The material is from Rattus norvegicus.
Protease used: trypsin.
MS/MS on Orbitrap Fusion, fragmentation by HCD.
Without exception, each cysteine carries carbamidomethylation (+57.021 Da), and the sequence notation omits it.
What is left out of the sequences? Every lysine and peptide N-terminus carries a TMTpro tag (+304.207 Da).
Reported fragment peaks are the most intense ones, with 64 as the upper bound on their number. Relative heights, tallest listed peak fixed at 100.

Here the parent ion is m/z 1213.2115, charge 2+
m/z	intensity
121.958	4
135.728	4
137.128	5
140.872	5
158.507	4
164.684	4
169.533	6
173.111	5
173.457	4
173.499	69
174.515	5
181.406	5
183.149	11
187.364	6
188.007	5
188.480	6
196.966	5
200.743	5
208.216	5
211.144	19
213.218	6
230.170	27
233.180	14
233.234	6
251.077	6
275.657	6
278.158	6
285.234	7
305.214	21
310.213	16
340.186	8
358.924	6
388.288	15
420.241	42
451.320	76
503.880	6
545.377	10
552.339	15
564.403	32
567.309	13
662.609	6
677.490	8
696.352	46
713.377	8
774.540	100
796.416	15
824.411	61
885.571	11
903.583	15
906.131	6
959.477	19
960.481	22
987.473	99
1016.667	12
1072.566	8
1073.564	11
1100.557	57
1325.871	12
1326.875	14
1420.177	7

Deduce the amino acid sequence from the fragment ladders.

A precursor at m/z 1213.2115 with charge 2+ means a neutral mass of 2424.408 Da.

y series | from C-terminus | start H2O + H+ (19.018):
y1 451.320: +432.302 = K(+304.21)
y2 564.403: +113.083 = L/I
y3 677.490: +113.087 = L/I
y4 774.540: +97.050 = P
y5 903.583: +129.043 = E
y6 1016.667: +113.084 = L/I
y? 1325.871: +309.204 = a gap that this step does not resolve
Step from the last y ion to MH+: 1099.54 = a gap that this step does not resolve

The b ions, taken from the N-terminus, build up from a proton (1.007):
b1 420.241: +419.234 = D with the terminal +304.21
b2 567.309: +147.068 = F
b3 696.352: +129.043 = E
b4 824.411: +128.059 = Q
b5 987.473: +163.062 = Y
b6 1100.557: +113.084 = L/I

Putting the steps together: DFEQYL{309.204}LEPLLK. This is not a full sequence. Any L could be I.

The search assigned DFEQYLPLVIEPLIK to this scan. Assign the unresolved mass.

309.204 Da is PLV, whose residues add up to 309.205.
Whole peptide: calculated 2424.417 Da, measured 2424.408.

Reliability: 99%
Fragment matches: 183.149: int(LP-28), 211.144: int(LP), 305.214: tag ion, 310.213: int(PLV), 340.186: int(IEP), 420.241: b1, 451.320: y1, 552.339: int(PLVIE), 564.403: y2, 567.309: b2, 677.490: y3, 696.352: b3, 774.540: y4, 796.416: a4, 824.411: b4, 885.571: y5-18, 903.583: y5, 959.477: a5, 960.481: a5 iso1, 987.473: b5, 1016.667: y6, 1072.566: a6, 1100.557: b6, 1325.871: y9, 1326.875: y9 iso1